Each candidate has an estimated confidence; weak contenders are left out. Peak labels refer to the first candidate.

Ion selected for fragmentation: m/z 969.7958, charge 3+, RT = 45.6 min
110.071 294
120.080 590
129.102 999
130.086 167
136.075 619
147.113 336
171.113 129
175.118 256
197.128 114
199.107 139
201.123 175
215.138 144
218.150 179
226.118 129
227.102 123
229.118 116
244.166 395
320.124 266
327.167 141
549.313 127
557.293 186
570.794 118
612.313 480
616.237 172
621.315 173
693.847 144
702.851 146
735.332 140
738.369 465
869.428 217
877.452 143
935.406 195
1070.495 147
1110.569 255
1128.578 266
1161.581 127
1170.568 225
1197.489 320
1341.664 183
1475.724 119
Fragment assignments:
y_1-H2O: 129.102
immonium Y: 136.075
immonium F: 120.080
y_1: 147.113
int. GFD: 320.124
y_12: 1341.664
y_2: 218.150
y_2-NH3: 201.123
y_1-NH3: 130.086
y_9: 1070.495
b_3-CH4SO: 327.167
b_2-H2O: 226.118
b_2-NH3: 227.102
Candidate: DKM(+15.99)M(+15.99)AAGFDIKPTQSAIC(+57.02)AVMLYDAK
How sure: 60%
Not ruled out: something else, 40%
Precursor neutral mass: 2906.366 Da

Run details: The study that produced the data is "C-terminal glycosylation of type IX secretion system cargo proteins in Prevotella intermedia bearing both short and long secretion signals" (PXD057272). Organism of origin: Prevotella intermedia ATCC 25611 = DSM 20706. Recorded for this sample: strain: ATCC 25611; medium: brain-heart infusion and tryptic soy broth with hemin, vitamin K and cysteine; time: 24 h growth. For digestion, trypsin was used. The measurements were made on Orbitrap Fusion Lumos.